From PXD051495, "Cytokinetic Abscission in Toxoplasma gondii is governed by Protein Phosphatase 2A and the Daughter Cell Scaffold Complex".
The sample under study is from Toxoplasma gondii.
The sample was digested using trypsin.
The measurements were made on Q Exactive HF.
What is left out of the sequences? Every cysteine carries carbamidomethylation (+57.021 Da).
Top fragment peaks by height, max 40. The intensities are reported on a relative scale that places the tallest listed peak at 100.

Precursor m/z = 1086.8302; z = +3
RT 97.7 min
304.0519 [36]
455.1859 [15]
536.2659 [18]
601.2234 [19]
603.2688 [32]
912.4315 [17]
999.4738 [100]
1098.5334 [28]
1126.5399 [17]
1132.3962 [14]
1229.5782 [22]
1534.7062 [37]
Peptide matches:
1) NPENYFQDVEQAAFAPAHMVPGIEPSEDR | 90%
Modifications: none
Chemical formula: C143H208N38O48S
Calculated mass: 3257.4724 Da
Mass error: -1.1 ppm
Protein match: Peroxisomal catalase (Q9XZD5)
Precursor neutral mass: 3257.469 Da
Order not fixed by the main ion series: N1-N4, Y5-A12, A13-A15, P16-H18, P21-E24, P25-R29
Marked peaks: b4 (455.1859) | b5-NH3 (601.2234) | y5 (603.2688) | y17 2+ (912.4315) | y9 (999.4738) | y10 (1098.5334) | y11 (1229.5782) | y14 (1534.7062)